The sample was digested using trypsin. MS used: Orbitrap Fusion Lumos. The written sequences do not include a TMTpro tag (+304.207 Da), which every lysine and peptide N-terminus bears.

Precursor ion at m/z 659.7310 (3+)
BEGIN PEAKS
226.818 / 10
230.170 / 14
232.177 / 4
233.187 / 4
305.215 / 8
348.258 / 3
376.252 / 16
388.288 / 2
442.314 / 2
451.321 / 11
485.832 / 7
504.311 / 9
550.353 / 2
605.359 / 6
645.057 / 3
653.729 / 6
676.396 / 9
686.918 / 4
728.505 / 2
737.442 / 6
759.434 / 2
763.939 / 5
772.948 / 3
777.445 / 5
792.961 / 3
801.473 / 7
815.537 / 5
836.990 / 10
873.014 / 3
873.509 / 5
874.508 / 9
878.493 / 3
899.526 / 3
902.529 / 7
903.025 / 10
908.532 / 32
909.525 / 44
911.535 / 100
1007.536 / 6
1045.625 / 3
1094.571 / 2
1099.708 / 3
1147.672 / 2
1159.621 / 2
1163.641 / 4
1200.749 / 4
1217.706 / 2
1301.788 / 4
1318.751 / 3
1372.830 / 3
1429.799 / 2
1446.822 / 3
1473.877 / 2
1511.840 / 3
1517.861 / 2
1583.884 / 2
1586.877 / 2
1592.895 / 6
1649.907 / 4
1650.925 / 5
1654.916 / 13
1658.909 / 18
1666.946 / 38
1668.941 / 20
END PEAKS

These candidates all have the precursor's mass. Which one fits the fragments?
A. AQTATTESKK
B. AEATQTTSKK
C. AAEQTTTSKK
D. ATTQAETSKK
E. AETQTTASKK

Candidate A, AQTATTESKK. Number of matched b and y ions: 21 for A, 8 for B, 8 for C, 10 for D and 8 for E.

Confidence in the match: 0.99
Peak identities: intact tag (305.215), a1 (348.258), b1 (376.252), y2 2+ (442.314), y1 (451.321), y3 2+ (485.832), b2 (504.311), y4 2+ (550.353), b3 (605.359), p-H2O 3+ (653.729), b4 (676.396), y7 2+ (686.918), y8 2+ (737.442), b5-H2O (759.434), b9 2+ (763.939), b5 (777.445), y9-NH3 2+ (792.961), y9 2+ (801.473), b6 (878.493), b7 (1007.536), b8 (1094.571), y4 (1099.708), y5 (1200.749), y6 (1301.788), y7 (1372.830), y8 (1473.877)